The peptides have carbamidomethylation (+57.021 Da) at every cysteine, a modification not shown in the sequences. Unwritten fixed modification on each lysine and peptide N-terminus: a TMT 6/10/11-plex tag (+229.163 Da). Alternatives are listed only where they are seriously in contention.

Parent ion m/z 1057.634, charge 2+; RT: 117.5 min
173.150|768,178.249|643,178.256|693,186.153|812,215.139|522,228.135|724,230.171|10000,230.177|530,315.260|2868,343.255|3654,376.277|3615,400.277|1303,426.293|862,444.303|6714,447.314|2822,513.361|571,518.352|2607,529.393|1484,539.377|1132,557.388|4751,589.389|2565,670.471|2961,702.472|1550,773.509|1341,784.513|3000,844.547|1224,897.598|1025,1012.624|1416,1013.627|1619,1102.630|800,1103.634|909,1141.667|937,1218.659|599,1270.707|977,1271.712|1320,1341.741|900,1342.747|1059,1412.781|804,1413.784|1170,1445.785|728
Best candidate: ITILNLDEEAALAAAK
Match confidence: confident, 99%
Next best: n/a
Formula: C89[13C]8H166N20[15N]2O29
Calculated monoisotopic mass: 2113.2400 Da
Explained intensity: 91%
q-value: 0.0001
Organism: Desulfitobacterium hafniense
Ions assigned: 230.171 -> tag ion, 444.303 -> b2, 557.388 -> b3, 343.255 -> b1, 376.277 -> y1, 784.513 -> b5, 670.471 -> b4, 315.260 -> a1, 447.314 -> y2, 518.352 -> y3, 589.389 -> y4, 1013.627 -> b7 isotope, 702.472 -> y5, 529.393 -> a3, 1012.624 -> b7, 773.509 -> y6, 1271.712 -> b9 isotope, 844.547 -> y7, 1413.784 -> b11 isotope, 539.377 -> b3-H2O, 1342.747 -> b10 isotope, 897.598 -> b6, 1270.707 -> b9, 1141.667 -> b8, 1103.634 -> y9 isotope, 1341.741 -> b10, 426.293 -> b2-H2O, 1412.781 -> b11, 1102.630 -> y9, 228.135 -> int LN, 215.139 -> int TI

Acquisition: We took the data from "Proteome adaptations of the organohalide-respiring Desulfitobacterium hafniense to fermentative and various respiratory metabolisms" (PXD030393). The sample under study is from Desulfitobacterium hafniense DCB-2. Experimental condition: strain: DCB-2; material: cells; extract: OFF-Gel peptide fraction; fraction: 01. Proteins were proteolysed with trypsin. The mass spectrometer used was Orbitrap Fusion Lumos, with HCD as the fragmentation method.